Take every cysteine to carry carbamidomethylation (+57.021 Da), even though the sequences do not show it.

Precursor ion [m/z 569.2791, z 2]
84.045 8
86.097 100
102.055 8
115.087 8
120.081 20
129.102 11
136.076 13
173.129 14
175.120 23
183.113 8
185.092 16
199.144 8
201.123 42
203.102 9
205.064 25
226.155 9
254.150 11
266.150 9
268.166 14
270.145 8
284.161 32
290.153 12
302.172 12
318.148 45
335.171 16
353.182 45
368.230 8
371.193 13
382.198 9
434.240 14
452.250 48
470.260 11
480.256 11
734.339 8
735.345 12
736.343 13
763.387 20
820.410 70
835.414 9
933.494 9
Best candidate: M(ox)GIGPWSAFR
Reliability: 99%
Mods: oxidation on M1
Formula: C52H76N14O13S
Monoisotopic mass: 1136.5437 Da
Error: -0.0 ppm
Matched intensity: 47%
Backbone bonds with an ion: 5 of 9
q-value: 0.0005
Precursor neutral mass: 1136.544 Da
Peaks accounted for:
175.12,y1+
480.26,y4+
763.39,y6+
382.20,y6++
820.41,y7+
933.49,y8+
205.06,b2+
318.15,b3+
254.15,b3-CH4SO+
290.15,a3+
268.17,int(IGP)
86.10,imm L/I
120.08,imm F

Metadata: Conditions of this sample: organism: Synechococcus; treatment: cyanophage infection. Enzyme: trypsin. Measured on Q Exactive (HCD).